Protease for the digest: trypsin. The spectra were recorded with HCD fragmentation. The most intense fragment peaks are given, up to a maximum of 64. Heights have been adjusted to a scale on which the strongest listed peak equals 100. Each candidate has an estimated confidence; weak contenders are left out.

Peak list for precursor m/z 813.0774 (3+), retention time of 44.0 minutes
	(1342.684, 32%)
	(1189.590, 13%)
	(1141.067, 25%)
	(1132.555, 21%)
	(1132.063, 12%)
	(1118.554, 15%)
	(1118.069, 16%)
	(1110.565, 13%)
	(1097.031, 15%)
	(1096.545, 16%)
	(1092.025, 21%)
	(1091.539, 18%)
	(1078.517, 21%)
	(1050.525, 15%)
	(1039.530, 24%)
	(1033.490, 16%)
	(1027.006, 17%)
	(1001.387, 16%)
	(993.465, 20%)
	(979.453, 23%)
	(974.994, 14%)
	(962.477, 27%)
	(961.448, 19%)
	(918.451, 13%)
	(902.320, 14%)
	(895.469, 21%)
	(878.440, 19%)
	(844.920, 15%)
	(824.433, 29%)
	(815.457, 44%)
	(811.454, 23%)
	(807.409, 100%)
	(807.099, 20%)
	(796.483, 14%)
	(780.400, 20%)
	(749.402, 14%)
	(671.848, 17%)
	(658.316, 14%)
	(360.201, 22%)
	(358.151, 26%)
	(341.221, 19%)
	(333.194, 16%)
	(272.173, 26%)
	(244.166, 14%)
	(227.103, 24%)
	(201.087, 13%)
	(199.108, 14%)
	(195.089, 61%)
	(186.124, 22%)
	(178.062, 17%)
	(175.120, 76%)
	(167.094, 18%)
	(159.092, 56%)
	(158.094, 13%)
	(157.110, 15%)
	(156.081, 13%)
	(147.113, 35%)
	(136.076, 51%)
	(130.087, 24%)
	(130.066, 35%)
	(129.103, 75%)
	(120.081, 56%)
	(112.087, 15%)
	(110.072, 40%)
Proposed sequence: RVEEGSFSSVPLRDEFLENAR 0.99
Formula: C105H165N31O36
Matched intensity: 45%
Observed mass: 2436.210 Da
Order not shown by the fragments: G5-S6, F7-S9, P11-R13
Peak assignments:
807.409 → parent-NH3+++
175.120 → y1
120.081 → immonium F
1342.684 → y11-NH3
962.477 → y17++
1141.067 → y20++
1039.530 → b18++
979.453 → b9
360.201 → y3
1078.517 → b10
1132.555 → y9-NH3
993.465 → y8
780.400 → b14++
961.448 → b9-H2O
878.440 → y7
1091.539 → y19++
671.848 → y11-NH3++
1027.006 → y18++
1096.545 → b19++
112.087 → immonium R-NH3
844.920 → b15++
157.110 → y1-H2O
1050.525 → a10
749.402 → y6
658.316 → b6
974.994 → b17++
158.094 → y1-NH3
918.451 → b16++
1132.063 → b20++